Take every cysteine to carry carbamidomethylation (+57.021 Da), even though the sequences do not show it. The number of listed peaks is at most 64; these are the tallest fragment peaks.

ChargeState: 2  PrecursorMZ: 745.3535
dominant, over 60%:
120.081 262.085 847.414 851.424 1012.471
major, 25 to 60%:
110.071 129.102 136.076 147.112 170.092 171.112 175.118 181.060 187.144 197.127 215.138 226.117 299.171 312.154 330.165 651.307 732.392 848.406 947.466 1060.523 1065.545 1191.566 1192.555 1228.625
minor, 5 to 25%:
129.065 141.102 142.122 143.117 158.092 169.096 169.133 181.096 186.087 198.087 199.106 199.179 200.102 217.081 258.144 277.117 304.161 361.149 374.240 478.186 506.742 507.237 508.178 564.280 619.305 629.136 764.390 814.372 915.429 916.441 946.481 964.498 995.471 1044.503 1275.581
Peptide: NM[Oxidation]YTISFQDVQK 0.99
Theoretical neutral mass: 1488.6919 Da; Error: +0.4 ppm; Explained intensity: 33%; Bonds covered: 7 of 11; Source protein: Transglutaminase-like domain-containing protein (MEDL_2369, A0A8S3PUC9)
Peak assignments: immonium F = 120.081; y1-H2O+ = 129.102; immonium Y = 136.076; y1+ = 147.112; b2-CH4SO+ = 198.087; y2-NH3+ = 258.144; b2+ = 262.085; b3-CH4SO+ = 361.149; y3+ = 374.240; b4-H2O+ = 508.178; y6+ = 764.390; y7+ = 851.424; y8-H2O+ = 946.481; y8-NH3+ = 947.466; y8+ = 964.498; y9+ = 1065.545; y10+ = 1228.625

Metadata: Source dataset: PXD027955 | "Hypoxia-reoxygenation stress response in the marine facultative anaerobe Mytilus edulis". The biological material was derived from Mytilus edulis. Cleavage enzyme: trypsin. The spectra were recorded on Q Exactive.